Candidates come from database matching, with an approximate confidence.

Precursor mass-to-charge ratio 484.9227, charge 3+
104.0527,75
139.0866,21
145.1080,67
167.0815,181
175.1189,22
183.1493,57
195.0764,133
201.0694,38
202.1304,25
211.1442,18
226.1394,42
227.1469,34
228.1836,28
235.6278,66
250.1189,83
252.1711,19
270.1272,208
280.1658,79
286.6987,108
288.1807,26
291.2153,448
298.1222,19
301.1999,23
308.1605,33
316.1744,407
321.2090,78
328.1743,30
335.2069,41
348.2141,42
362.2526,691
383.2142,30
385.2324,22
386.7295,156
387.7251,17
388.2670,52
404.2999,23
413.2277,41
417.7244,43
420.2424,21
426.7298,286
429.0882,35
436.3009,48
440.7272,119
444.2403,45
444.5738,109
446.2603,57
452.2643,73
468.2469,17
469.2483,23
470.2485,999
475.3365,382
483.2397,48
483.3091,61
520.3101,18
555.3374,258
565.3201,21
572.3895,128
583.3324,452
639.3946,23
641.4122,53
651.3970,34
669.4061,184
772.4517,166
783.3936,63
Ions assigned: 291.2153 y1; 362.2526 y2; 475.3365 y3; 572.3895 y4; 286.6987 y4++; 202.1304 b1; 316.1744 b2; 413.2277 b3; 470.2485 b4; 583.3324 b5; 641.4122 y5-H3PO4; 321.2090 y5-H3PO4++; 772.4517 y6-H3PO4; 386.7295 y6-H3PO4++; 520.3101 y9-H3PO4++; 565.3201 b5-H2O; 783.3936 b7-H3PO4; 288.1807 a2; 385.2324 a3; 555.3374 a5; 452.2643 precursor-H3PO4+++; 183.1493 int PL-CO; 211.1442 int PL; 104.0527 immonium M; 145.1080 intact tag
Rank 1: [iTRAQ4plex]-GNPGIMS[Phospho]PLAK[iTRAQ4plex] [99%]
PTMs: an iTRAQ 4-plex tag on the N-terminus, phosphorylation on S7 and an iTRAQ 4-plex tag on K11; Chemical formula: C55[13C]6H106N15[15N]2O19PS; Error: +0.8 ppm; Intensity explained: 67%; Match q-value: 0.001; Protein's organism: Homo sapiens; Precursor neutral mass: 1451.746 Da; Residues the ladder does not order: M6-S7

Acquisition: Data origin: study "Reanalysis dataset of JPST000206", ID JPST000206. The sample under study is from Homo sapiens. Conditions of this sample: strain: HCT116; material: cells; extract: IMAC phosphopeptide enrichment; itraq mix: metastatic clone (116, 117) and non-metastatic parent clone (114, 115). The protease used was trypsin. The peptides were measured on LTQ Orbitrap Velos.